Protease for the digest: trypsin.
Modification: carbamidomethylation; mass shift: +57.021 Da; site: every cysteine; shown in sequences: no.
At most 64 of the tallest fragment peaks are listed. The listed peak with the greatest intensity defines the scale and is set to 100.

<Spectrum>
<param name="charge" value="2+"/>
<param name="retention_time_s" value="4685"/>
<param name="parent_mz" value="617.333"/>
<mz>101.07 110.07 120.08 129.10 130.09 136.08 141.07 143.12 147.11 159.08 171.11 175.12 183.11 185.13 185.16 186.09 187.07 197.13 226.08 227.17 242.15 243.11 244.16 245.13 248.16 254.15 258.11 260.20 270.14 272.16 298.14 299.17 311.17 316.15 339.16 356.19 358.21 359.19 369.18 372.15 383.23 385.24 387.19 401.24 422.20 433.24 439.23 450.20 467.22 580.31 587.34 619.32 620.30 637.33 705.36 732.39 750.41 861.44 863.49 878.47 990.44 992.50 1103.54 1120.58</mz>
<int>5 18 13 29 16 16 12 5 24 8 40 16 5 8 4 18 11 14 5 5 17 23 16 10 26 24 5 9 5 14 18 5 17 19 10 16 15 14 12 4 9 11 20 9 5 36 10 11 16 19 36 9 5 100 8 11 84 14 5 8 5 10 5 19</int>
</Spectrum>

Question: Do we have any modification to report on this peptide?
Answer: None to report.

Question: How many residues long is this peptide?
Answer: Number of residues: 12.

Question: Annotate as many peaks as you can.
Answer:
147.11,y1 +K
248.16,y2 +T
433.24,y4 +GQ
580.31,y5 +F
637.33,y6 +G
750.41,y7 +L
878.47,y8 +Q
992.50,y9 +N
1120.58,y11 +GA
171.11,b2 +LG
242.15,b3 +A
356.19,b4 +N
129.10,y1-H2O
130.09,y1-NH3
359.19,y3-NH3
619.32,y6-H2O
620.30,y6-NH3
861.44,y8-NH3
1103.54,y11-NH3
339.16,b4-NH3
467.22,b5-NH3
143.12,a2
186.09,int(AN)
243.11,int(NQ)
299.17,int(QLG)
101.07,imm Q
120.08,imm F

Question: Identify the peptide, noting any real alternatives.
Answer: LGANQLGFGQTK (firm)

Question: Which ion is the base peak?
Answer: m/z 637.33 is identified as y6, representing the last 6 residues (GFGQTK), charge 1+.

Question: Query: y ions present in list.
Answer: y1, y2, y4, y5, y6, y7, y8, y9 and y11.

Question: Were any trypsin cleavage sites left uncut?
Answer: There are none.

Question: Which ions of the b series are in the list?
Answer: b2, b3 and b4.